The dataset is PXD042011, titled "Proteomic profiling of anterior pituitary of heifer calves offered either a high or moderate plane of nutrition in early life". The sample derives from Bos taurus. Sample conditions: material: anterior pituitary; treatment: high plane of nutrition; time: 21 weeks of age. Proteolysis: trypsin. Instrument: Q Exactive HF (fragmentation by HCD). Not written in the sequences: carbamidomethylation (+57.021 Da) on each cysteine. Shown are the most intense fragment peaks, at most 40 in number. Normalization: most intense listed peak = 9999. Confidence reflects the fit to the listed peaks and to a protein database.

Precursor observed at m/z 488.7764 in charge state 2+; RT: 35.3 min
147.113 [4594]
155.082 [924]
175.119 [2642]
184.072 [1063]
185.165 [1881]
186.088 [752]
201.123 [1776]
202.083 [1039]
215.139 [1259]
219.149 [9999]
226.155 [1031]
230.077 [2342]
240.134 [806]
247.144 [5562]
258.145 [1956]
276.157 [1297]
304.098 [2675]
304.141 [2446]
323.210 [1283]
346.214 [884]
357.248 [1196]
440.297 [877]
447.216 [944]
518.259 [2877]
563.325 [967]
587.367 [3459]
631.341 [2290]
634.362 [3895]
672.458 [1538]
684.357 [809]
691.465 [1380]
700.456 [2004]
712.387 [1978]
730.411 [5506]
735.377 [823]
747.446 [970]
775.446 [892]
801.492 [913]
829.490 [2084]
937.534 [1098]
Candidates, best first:
1. FVVLAGNEK: very high, 99%
Formula: C45H73N11O13
Monoisotopic mass: 975.5389 Da
Precursor mass error: -0.7 ppm
Matched intensity: 50%
Bond coverage: 8 of 8
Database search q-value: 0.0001
From protein: DNA fragmentation factor subunit alpha (DFFA, Q0VC37)
Location: 85-93
Measured neutral mass: 975.538 Da
Order not shown by the fragments: none
Peak annotations: 219.15 a2; 247.14 b2; 730.41 y7; 147.11 y1; 587.37 b6; 518.26 y5; 631.34 y6; 829.49 y8; 258.15 y2-H2O; 276.16 y2; 447.22 y4; 346.21 b3